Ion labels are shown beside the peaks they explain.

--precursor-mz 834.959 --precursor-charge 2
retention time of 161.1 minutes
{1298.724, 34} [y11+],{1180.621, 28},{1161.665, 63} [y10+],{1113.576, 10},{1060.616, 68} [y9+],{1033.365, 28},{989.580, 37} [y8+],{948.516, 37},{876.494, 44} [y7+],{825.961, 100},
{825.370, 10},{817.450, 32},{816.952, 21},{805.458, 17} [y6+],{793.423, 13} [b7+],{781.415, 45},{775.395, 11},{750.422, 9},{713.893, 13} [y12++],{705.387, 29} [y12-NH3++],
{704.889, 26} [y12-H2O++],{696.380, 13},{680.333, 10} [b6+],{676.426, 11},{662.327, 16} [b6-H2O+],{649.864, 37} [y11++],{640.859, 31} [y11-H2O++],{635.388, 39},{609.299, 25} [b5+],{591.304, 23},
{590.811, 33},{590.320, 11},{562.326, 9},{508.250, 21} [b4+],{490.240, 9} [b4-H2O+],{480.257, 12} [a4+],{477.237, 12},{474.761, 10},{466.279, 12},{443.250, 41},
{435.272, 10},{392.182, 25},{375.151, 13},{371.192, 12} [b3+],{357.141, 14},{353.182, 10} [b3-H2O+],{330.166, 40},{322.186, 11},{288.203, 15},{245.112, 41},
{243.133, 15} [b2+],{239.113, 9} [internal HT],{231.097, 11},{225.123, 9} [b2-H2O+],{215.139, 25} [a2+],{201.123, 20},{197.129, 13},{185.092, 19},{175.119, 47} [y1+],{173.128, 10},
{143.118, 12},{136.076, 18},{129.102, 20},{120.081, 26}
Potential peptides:
1. EIQHTALAEKLLM[Oxidation]R (prob. 99%)
Modifications: oxidation on M13
Share of listed intensity explained: 42%
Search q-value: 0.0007
Precursor neutral mass: 1667.903 Da
Order not fixed by the main ion series: E1-I2, E9-M13

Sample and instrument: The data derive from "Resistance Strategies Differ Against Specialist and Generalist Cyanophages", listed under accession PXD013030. The sample: organism: Synechococcus; treatment: cyanophage infection. Digest: trypsin. Tandem mass spectra were obtained on Q Exactive by means of HCD fragmentation.